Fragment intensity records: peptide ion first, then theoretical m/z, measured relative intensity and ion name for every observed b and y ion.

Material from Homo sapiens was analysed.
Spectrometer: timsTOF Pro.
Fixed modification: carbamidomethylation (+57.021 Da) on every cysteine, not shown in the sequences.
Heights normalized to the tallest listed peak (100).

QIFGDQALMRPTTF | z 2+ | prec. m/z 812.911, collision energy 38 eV
465.234 74 y4
561.267 53 b5
621.336 73 y5
752.376 100 y6
865.460 57 y7
873.446 55 b8
936.497 28 y8
1004.487 50 b9
1064.556 50 y9
1160.588 30 b10
1236.604 20 y11
1383.673 35 y12

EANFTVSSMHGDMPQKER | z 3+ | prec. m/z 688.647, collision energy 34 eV
432.257 22 y3
462.198 20 b4
549.261 72 y9 2+
658.298 45 y11 2+
701.814 45 y12 2+
751.348 45 y13 2+
788.408 43 y6
801.872 53 y14 2+
875.406 100 y15 2+
880.890 45 b16 2+
903.435 46 y7
960.457 38 y8
1097.516 14 y9

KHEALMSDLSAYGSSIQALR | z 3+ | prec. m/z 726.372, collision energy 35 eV
456.716 58 b8 2+
466.241 32 b4
487.299 69 y4
497.769 65 y9 2+
513.258 68 b9 2+
556.774 75 b10 2+
579.325 48 b5
600.383 54 y5
673.824 69 b12 2+
687.415 31 y6
702.335 72 b13 2+
710.365 52 b6
774.447 40 y7
789.367 6 b15 2+
797.397 46 b7
831.468 52 y8
909.938 60 b17 2+
912.424 49 b8
994.532 53 y9
1025.508 20 b9
1065.569 40 y10
1112.541 57 b10
1152.601 100 y11
1183.578 32 b11

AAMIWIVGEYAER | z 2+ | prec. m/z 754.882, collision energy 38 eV
387.206 54 b4
573.285 46 b5
667.305 29 y5
686.369 100 b6
724.326 57 y6
823.394 62 y7
842.459 44 b8
936.479 43 y8
1122.558 63 y9
1235.642 15 y10

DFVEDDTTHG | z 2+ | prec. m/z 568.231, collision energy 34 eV
213.098 78 y2
263.103 14 b2
314.146 31 y3
415.194 54 y4
530.221 40 y5
645.247 69 y6
774.290 100 y7
873.358 73 y8

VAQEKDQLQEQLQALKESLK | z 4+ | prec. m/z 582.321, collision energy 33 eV
347.229 47 y3
428.214 93 b4
456.743 100 b8 2+
476.271 86 y4
556.309 24 b5
604.366 91 y5
643.869 76 y11 2+
717.451 55 y6
788.488 62 y7
799.394 20 b7
916.546 43 y8
1029.630 47 y9

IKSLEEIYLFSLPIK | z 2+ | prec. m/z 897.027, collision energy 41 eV
242.186 100 b2
557.366 72 y5
571.345 81 b5
704.434 64 y6
813.472 24 b7
976.535 42 b8
980.582 35 y8
1089.619 54 b9
1222.708 26 y10
1351.751 37 y11

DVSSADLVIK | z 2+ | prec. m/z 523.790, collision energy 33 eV
260.197 100 y2
302.135 21 b3
472.349 87 y4
587.376 76 y5
658.413 82 y6
745.445 82 y7
832.477 86 y8